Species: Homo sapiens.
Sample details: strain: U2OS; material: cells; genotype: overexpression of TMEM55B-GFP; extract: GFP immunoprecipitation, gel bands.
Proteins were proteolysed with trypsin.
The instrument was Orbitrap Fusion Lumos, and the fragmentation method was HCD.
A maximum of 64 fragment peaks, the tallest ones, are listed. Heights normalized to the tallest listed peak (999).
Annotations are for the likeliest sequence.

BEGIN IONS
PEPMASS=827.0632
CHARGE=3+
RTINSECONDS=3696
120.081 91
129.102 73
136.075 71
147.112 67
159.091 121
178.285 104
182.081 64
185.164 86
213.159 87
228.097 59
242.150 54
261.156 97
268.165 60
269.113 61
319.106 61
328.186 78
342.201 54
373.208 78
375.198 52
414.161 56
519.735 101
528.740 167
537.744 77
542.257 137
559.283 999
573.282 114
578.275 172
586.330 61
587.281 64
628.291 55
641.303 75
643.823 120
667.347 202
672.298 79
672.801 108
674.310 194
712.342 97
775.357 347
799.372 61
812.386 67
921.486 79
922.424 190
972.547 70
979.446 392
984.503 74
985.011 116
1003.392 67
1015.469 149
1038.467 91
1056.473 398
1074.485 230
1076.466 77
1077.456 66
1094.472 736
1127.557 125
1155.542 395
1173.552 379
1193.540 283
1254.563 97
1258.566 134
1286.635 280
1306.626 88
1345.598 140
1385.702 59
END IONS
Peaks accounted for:
- 147.112: y1
- 261.156: y2
- 375.198: y3
- 559.283: y5
- 674.310: y6
- 775.357: y7
- 922.424: y8
- 979.446: y9
- 1094.472: y10
- 1193.540: y11
- 1306.626: y12
- 641.303: b6
- 712.342: b7
- 799.372: b8
- 1074.485: b11
- 537.744: b11^2
- 1173.552: b12
- 587.281: b12^2
- 1286.635: b13
- 643.823: b13^2
- 1385.702: b14
- 542.257: y5-NH3
- 1076.466: y10-H2O
- 1077.456: y10-NH3
- 1056.473: b11-H2O
- 528.740: b11-H2O^2
- 1155.542: b12-H2O
- 578.275: b12-H2O^2
- 129.102: a2
- 185.164: int VL-CO
- 213.159: int VL
- 328.186: int LVD
- 414.161: int DPSN
- 120.081: Imm-F
First choice: VGEAFHASSTSVLVDGFTDPSNNK
P(correct): 0.99
Competing matches: none
Chemical formula: C107H163N29O39; Monoisotopic mass: 2478.1663 Da; Error: +0.6 ppm; Bonds covered: 15 of 23; Observed mass: 2478.168 Da; Residues the ladder does not order: V1-H6, S9-S11, P20-S21